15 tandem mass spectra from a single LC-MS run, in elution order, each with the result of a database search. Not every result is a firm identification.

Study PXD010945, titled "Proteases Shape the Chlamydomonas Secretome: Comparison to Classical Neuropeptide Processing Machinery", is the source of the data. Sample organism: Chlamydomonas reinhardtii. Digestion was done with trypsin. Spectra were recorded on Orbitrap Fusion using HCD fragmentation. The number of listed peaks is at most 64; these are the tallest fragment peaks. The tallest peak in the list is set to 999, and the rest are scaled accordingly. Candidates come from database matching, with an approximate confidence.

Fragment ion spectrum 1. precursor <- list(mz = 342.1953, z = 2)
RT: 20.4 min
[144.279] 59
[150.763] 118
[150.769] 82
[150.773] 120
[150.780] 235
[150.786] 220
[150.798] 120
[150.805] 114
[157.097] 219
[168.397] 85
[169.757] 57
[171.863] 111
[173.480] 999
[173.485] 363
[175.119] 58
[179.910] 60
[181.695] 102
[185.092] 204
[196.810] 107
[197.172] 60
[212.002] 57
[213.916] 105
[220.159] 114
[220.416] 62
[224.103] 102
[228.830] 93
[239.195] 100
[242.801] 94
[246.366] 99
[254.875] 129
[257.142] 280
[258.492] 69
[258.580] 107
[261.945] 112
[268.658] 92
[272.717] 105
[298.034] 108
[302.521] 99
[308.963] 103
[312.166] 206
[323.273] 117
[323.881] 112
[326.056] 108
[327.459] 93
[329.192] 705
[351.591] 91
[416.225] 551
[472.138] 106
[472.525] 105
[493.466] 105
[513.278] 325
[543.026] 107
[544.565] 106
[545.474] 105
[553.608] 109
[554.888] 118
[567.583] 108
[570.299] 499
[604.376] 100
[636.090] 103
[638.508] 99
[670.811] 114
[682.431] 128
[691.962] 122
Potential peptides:
#1 LGPSPGR (very high)
Calculated mass: 682.3762 Da
Organism: Chlamydomonas reinhardtii
Order not fixed by the main ion series: P5-G6
Ions assigned:
175.119  y1 +R
329.192  y3 +PG
416.225  y4 +S
513.278  y5 +P
257.142  y5++
570.299  y6 +G
312.166  y3-NH3

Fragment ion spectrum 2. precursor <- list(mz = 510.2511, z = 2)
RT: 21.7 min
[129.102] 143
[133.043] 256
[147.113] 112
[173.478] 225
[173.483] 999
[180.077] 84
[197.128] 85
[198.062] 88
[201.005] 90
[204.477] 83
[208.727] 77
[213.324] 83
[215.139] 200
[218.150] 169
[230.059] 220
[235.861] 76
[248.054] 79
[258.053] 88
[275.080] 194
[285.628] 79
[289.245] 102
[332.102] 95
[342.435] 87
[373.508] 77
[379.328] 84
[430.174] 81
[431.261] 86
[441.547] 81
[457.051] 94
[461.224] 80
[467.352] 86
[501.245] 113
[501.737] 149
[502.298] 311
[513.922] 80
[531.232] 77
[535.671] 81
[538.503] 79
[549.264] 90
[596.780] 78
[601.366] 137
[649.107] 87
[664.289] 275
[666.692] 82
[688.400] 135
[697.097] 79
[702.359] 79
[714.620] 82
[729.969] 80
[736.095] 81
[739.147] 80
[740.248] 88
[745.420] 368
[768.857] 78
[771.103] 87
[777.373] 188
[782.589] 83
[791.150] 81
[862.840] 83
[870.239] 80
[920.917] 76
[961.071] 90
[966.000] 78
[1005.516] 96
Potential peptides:
#1 C[Carbamidomethyl]NGSVANVAK (very high)
Calculated mass: 1018.4866 Da
Organism: Chlamydomonas reinhardtii
Order not fixed by the main ion series: C1-N2, N7-V8
Ions assigned:
147.113  y1 +K
218.150  y2 +A
431.261  y4 +NV
502.298  y5 +A
601.366  y6 +V
688.400  y7 +S
745.420  y8 +G
275.080  b2 +C[Carbamidomethyl]N
332.102  b3 +G
129.102  y1-H2O
258.053  b2-NH3
133.043  a1
501.245  parent-H2O++
501.737  parent-NH3++

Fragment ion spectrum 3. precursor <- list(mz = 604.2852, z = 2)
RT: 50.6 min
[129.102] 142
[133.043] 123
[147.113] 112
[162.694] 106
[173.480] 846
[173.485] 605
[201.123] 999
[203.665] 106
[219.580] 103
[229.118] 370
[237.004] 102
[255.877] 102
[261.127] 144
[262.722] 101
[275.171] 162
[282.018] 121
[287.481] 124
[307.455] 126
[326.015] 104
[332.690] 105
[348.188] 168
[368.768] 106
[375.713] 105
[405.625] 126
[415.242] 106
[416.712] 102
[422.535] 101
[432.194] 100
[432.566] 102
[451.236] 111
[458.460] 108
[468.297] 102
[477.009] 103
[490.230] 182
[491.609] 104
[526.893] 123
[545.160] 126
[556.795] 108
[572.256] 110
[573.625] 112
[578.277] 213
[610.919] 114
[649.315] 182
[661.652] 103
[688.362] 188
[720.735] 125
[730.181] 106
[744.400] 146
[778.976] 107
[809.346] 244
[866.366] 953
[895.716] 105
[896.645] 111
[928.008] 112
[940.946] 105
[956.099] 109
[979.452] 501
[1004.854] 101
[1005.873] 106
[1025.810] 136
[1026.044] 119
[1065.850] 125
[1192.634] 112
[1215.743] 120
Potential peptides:
#1 DILGC[Carbamidomethyl]AETGSGK (very high)
Calculated mass: 1206.5551 Da
Organism: Chlamydomonas reinhardtii
Order not fixed by the main ion series: D1-I2, E7-T8, G9-G11
Ions assigned:
147.113  y1 +K
348.188  y4 +GSG
578.277  y6 +ET
649.315  y7 +A
809.346  y8 +C[Carbamidomethyl]
866.366  y9 +G
979.452  y10 +L
490.230  y10++
229.118  b2 +DI
129.102  y1-H2O
201.123  a2
133.043  imm. C(cam)

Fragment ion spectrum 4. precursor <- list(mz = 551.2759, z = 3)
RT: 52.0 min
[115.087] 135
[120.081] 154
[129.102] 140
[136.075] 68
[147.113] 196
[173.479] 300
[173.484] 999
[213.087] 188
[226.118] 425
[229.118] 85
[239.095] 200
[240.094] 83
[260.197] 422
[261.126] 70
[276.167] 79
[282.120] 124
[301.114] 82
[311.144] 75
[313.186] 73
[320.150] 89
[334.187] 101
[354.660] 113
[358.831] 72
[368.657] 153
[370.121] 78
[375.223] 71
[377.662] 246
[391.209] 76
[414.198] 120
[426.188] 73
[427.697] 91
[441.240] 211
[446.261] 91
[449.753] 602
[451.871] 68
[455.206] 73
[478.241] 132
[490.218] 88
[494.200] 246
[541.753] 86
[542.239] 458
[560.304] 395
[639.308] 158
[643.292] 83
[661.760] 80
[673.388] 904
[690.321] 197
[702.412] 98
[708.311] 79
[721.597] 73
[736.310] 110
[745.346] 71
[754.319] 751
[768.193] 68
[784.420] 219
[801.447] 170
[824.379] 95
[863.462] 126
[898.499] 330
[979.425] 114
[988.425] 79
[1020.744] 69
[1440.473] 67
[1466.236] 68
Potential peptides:
#1 LM[Oxidation]HGSPDPQLNADLK (very high)
Calculated mass: 1650.8036 Da
Order not fixed by the main ion series: L1-M2, H3-G4
Ions assigned:
147.113  y1 +K
260.197  y2 +L
375.223  y3 +D
446.261  y4 +A
560.304  y5 +N
673.388  y6 +L
801.447  y7 +Q
898.499  y8 +P
449.753  y8++
261.126  b2 +LM[Oxidation]
455.206  b4 +HG
542.239  b5 +S
320.150  b6++ +P
754.319  b7 +D
377.662  b7++
426.188  b8++ +P
979.425  b9 +Q
490.218  b9++
129.102  y1-H2O
784.420  y7-NH3
441.240  y8-NH3++
334.187  b3-CH4SO
391.209  b4-CH4SO
478.241  b5-CH4SO
311.144  b6-H2O++
690.321  b7-CH4SO
736.310  b7-H2O
368.657  b7-H2O++
213.087  internal PD
226.118  internal PQ
229.118  internal DL
282.120  internal HGS
301.114  internal NAD
414.198  internal LNAD
639.308  internal PQLNAD

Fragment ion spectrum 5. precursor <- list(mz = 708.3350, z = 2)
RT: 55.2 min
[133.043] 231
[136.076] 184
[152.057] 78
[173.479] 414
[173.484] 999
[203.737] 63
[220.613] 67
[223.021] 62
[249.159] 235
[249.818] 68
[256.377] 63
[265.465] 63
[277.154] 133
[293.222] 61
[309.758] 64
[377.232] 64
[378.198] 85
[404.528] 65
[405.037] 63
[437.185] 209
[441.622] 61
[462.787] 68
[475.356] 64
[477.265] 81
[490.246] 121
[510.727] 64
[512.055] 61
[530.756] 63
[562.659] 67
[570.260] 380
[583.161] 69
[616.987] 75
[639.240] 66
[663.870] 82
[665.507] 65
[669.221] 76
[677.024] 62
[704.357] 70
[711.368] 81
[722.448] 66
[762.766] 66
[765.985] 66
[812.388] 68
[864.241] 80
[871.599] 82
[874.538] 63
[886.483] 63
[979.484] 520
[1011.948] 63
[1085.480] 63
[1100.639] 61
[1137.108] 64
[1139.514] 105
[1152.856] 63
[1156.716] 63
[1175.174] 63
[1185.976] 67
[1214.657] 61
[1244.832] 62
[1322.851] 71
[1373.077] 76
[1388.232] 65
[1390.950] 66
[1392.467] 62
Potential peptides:
#1 YIC[Carbamidomethyl]ISYEAPSGR (low)
Ions assigned:
979.484  y9
490.246  y9++
1139.514  y10 +C[Carbamidomethyl]
570.260  y10++
277.154  b2 +YI
437.185  b3 +C[Carbamidomethyl]
249.159  a2
133.043  imm. C(cam)
136.076  imm. Y

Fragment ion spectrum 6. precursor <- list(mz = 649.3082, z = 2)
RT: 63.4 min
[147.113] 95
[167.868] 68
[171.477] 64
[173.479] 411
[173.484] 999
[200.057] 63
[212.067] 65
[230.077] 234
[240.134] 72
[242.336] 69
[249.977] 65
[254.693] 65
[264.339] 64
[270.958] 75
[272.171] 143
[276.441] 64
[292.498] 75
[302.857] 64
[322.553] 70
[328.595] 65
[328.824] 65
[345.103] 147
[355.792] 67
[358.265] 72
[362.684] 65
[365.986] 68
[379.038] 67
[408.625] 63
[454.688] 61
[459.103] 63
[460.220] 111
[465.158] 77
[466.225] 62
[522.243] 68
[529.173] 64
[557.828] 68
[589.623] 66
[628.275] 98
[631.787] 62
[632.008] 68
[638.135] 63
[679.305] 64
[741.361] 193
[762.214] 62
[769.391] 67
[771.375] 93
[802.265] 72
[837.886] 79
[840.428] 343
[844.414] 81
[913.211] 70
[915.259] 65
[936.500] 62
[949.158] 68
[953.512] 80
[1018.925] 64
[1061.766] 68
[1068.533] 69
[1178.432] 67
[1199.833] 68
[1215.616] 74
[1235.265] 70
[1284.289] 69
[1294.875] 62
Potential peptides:
#1 NDDIVIC[Carbamidomethyl]SYAK (very high)
Calculated mass: 1296.6020 Da
Organism: Chlamydomonas reinhardtii
Order not fixed by the main ion series: N1-D2, C7-A10
Ions assigned:
147.113  y1 +K
628.275  y5
741.361  y6 +I
840.428  y7 +V
953.512  y8 +I
1068.533  y9 +D
230.077  b2 +ND
345.103  b3 +D
212.067  b2-H2O
460.220  internal VIC[Carbamidomethyl]S

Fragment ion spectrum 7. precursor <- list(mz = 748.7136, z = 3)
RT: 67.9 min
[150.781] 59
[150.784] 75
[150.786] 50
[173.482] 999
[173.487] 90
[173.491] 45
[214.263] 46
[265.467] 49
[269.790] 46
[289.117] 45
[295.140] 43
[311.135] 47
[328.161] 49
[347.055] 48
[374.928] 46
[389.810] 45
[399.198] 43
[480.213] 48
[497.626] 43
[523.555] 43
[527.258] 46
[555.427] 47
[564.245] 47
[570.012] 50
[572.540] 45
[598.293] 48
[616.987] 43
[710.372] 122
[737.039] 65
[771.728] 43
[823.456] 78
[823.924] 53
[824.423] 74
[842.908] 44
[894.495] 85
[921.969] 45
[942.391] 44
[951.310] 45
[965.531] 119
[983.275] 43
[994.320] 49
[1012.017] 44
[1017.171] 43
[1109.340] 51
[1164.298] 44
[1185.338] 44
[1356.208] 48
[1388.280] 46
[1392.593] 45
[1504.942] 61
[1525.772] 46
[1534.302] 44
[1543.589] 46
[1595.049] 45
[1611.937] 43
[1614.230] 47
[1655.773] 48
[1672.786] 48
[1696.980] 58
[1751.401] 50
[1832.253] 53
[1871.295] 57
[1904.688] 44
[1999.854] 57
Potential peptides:
#1 QAQAQAPSQGPSQAAISEAYIK (high)
Calculated mass: 2243.1182 Da
Organism: Chlamydomonas reinhardtii
Order not fixed by the main ion series: Q1-Q3, P7-Q13, S17-K22
Ions assigned:
710.372  y6
823.456  y7 +I
894.495  y8 +A
965.531  y9 +A
823.924  y16++
328.161  b3 +QAQ
399.198  b4 +A
527.258  b5 +Q
598.293  b6 +A
311.135  b3-NH3
824.423  y16++ 13C

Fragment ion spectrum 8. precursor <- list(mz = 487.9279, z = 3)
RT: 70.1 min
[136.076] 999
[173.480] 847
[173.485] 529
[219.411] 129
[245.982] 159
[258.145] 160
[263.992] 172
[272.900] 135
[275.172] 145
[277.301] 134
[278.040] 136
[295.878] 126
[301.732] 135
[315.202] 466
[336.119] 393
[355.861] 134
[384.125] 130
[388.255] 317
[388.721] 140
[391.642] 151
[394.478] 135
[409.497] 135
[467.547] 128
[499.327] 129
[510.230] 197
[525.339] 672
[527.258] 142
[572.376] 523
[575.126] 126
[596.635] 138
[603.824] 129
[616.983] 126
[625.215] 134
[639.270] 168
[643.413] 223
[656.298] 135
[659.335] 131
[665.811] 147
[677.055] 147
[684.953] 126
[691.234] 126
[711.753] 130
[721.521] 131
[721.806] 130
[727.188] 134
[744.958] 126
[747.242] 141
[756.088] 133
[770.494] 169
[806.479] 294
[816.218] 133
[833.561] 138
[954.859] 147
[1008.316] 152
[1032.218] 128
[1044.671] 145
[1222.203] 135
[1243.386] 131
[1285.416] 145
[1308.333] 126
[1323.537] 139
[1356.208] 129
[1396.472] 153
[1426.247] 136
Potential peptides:
#1 AAAQNAEYAALLQK (high)
Calculated mass: 1460.7623 Da
Organism: Chlamydomonas reinhardtii
Order not fixed by the main ion series: A1-A6, A10-L11, Q13-K14
Ions assigned:
275.172  y2 +QK
388.255  y3 +L
572.376  y5 +AL
643.413  y6 +A
806.479  y7 +Y
527.258  b6
656.298  b7 +E
258.145  y2-NH3
510.230  b6-NH3
639.270  b7-NH3
136.076  imm. Y

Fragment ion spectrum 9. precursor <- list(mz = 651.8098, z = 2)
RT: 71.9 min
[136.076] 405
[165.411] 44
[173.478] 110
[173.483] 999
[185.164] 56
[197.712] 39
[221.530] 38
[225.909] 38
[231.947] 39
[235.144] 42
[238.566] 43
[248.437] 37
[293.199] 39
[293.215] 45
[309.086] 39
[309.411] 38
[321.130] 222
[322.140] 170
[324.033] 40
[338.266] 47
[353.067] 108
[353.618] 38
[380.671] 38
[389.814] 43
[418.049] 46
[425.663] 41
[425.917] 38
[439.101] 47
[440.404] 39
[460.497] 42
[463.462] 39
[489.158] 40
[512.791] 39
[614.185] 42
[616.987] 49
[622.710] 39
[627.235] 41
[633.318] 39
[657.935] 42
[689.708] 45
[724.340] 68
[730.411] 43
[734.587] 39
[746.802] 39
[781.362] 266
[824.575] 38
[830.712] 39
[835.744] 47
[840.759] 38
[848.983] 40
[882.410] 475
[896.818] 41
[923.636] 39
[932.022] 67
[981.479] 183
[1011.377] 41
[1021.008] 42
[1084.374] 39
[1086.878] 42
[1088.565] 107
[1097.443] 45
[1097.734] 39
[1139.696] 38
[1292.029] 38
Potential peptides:
#1 TGYVTGYEAWR (high)
Calculated mass: 1301.6041 Da
Organism: Chlamydomonas reinhardtii
Order not fixed by the main ion series: T1-Y3, Y7-R11
Ions assigned:
724.340  y5
781.362  y6 +G
882.410  y7 +T
981.479  y8 +V
322.140  b3 +TGY
136.076  imm. Y

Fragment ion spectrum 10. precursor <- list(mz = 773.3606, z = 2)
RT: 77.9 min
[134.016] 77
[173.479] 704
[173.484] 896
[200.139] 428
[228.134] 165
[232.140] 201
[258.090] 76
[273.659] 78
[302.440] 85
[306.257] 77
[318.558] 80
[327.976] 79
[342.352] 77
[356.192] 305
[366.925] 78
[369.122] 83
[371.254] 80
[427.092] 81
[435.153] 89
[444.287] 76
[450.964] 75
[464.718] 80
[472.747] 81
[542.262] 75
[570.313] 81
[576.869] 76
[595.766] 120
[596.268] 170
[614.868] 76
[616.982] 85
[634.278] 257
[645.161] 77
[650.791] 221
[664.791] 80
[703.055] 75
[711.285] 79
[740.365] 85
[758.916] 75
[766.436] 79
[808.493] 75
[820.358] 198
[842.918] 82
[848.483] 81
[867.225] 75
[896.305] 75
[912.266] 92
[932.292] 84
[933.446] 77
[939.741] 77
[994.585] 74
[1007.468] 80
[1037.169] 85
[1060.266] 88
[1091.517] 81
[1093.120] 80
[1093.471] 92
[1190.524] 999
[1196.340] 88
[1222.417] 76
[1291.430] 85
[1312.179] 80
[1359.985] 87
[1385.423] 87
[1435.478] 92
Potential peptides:
#1 NLQPC[Carbamidomethyl]LWSAEDGR (very high)
Calculated mass: 1544.7042 Da
Organism: Chlamydomonas reinhardtii
Order not fixed by the main ion series: N1-L2, S8-D11, G12-R13
Ions assigned:
232.140  y2 +GR
634.278  y6
820.358  y7 +W
933.446  y8 +L
1093.471  y9 +C[Carbamidomethyl]
1190.524  y10 +P
595.766  y10++
228.134  b2 +NL
356.192  b3 +Q
650.791  y11-H2O++
200.139  a2
596.268  y10++ 13C

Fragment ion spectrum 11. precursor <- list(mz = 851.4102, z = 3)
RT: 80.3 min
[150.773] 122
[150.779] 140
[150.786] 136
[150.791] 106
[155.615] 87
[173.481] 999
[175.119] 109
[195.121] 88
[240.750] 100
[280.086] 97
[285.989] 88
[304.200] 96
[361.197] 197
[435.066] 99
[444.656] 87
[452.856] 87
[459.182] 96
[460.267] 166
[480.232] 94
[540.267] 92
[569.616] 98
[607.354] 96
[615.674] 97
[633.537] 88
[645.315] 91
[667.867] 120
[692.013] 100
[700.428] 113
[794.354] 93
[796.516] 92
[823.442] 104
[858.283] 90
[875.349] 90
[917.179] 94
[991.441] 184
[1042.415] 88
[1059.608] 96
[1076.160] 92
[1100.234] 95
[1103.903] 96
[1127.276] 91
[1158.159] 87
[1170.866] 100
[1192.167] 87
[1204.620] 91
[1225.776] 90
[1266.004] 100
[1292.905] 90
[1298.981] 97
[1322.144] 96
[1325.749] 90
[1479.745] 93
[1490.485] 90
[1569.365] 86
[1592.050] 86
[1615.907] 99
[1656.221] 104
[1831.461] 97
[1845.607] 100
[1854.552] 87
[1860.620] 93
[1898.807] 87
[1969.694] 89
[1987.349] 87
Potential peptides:
#1 LVVGHTPQLGGVNC[Carbamidomethyl]EC[Carbamidomethyl]ENQVWR (high)
Calculated mass: 2551.2060 Da
Organism: Chlamydomonas reinhardtii
Order not fixed by the main ion series: L1-T6, P7-E15, C16-Q19
Ions assigned:
175.119  y1 +R
361.197  y2 +W
460.267  y3 +V
991.441  y7
607.354  b6

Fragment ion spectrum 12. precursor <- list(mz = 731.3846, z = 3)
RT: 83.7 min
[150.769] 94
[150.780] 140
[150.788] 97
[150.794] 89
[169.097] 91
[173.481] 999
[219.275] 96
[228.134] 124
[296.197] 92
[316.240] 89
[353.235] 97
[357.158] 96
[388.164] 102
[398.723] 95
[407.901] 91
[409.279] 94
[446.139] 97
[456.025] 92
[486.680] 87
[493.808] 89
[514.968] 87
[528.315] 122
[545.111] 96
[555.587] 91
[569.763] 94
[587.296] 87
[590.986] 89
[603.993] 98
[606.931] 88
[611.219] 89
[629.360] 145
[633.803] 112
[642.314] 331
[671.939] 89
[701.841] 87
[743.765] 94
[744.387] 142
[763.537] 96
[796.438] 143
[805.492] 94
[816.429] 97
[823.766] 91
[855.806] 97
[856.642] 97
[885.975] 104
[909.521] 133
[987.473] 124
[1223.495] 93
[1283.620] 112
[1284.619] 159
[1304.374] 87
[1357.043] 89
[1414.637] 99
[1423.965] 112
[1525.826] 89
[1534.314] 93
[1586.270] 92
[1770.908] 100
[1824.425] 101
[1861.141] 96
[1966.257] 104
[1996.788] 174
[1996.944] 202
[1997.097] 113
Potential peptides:
#1 VQC[Carbamidomethyl]PVVLLPAQGDADTGPVQK (high)
Calculated mass: 2191.1307 Da
Organism: Chlamydomonas reinhardtii
Order not fixed by the main ion series: V1-Q2, P4-L7, P9-Q11, G12-A14, G17-K21
Ions assigned:
528.315  y5
629.360  y6 +T
744.387  y7 +D
987.473  y10 +GDA
1283.620  y13 +PAQ
642.314  y13++
228.134  b2 +VQ
388.164  b3 +C[Carbamidomethyl]
796.438  b7
909.521  b8 +L
633.803  y13-NH3++
296.197  internal PVV
357.158  internal C[Carbamidomethyl]PV
409.279  internal PVVL
1284.619  y13 13C

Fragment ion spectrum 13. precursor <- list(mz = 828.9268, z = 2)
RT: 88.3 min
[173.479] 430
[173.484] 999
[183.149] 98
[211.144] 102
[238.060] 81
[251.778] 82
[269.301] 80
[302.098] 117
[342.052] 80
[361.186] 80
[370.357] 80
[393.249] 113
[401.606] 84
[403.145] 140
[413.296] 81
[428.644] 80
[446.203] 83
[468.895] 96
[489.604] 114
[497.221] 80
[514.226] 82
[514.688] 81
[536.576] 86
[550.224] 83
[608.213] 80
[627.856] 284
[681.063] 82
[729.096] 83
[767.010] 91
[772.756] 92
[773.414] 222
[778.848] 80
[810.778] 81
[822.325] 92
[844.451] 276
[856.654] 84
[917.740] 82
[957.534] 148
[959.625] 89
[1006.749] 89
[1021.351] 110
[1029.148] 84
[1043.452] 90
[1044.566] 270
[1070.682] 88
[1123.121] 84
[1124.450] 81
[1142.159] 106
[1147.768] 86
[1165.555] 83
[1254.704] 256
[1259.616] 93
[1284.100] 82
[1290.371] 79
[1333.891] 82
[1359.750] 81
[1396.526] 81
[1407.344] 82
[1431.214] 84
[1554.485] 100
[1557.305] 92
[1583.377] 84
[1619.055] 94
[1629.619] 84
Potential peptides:
#1 DGETPLSIAGENAAALK (high)
Calculated mass: 1655.8366 Da
Organism: Chlamydomonas reinhardtii
Order not fixed by the main ion series: D1-E3, P5-L6, G10-K17
Ions assigned:
773.414  y8
844.451  y9 +A
957.534  y10 +I
1044.566  y11 +S
1254.704  y13 +PL
627.856  y13++
302.098  b3 +DGE
403.145  b4 +T

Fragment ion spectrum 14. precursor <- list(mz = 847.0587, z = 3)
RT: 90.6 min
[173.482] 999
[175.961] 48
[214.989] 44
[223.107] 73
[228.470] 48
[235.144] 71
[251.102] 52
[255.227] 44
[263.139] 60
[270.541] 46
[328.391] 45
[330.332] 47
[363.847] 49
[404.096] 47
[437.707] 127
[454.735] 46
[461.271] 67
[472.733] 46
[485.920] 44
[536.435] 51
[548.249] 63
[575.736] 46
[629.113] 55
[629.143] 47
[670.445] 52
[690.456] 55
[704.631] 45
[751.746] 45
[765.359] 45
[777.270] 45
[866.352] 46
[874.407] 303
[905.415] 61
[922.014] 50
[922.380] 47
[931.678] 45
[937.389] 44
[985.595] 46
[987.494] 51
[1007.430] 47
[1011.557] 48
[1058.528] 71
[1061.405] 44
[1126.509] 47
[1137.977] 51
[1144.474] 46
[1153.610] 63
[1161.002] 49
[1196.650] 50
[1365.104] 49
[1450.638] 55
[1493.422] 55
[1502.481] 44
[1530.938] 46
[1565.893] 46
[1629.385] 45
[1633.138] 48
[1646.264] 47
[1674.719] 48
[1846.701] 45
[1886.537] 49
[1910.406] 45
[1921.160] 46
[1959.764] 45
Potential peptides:
#1 SYADDLNSASSGALEALPTQGPC[Carbamidomethyl]SK (high)
Calculated mass: 2538.1544 Da
Organism: Chlamydomonas reinhardtii
Order not fixed by the main ion series: S1-Y2, A3-S8, S10-E15, P18-Q20, G21-K25
Ions assigned:
548.249  y5
874.407  y8 +PTQ
437.707  y8++
987.494  y9 +L
1058.528  y10 +A
251.102  b2 +SY
866.352  b8
937.389  b9 +A
223.107  a2

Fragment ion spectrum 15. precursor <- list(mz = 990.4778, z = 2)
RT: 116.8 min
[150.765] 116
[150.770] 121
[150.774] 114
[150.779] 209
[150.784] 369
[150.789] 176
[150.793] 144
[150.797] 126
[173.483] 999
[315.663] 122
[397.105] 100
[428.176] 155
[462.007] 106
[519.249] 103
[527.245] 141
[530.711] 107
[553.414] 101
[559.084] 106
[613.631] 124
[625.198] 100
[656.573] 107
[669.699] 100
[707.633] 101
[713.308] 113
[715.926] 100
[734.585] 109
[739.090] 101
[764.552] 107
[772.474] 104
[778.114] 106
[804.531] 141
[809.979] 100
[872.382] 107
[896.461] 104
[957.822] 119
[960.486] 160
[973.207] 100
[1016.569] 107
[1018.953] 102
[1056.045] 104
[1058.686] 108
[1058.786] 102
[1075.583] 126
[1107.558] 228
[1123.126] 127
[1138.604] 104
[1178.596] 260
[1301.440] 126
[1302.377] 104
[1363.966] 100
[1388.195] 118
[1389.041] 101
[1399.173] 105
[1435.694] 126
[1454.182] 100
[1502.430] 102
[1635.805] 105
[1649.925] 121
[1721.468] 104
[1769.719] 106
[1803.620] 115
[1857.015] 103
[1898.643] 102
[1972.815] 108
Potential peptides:
#1 TESGAVDAAAFAAWLDAASR (high)
Calculated mass: 1978.9385 Da
Order not fixed by the main ion series: T1-V6, D7-A9, A12-L15, D16-R20
Ions assigned:
519.249  y5
960.486  y9
1107.558  y10 +F
1178.596  y11 +A
1435.694  y14 +DAA
428.176  b5-H2O
527.245  b6-H2O
713.308  b8-H2O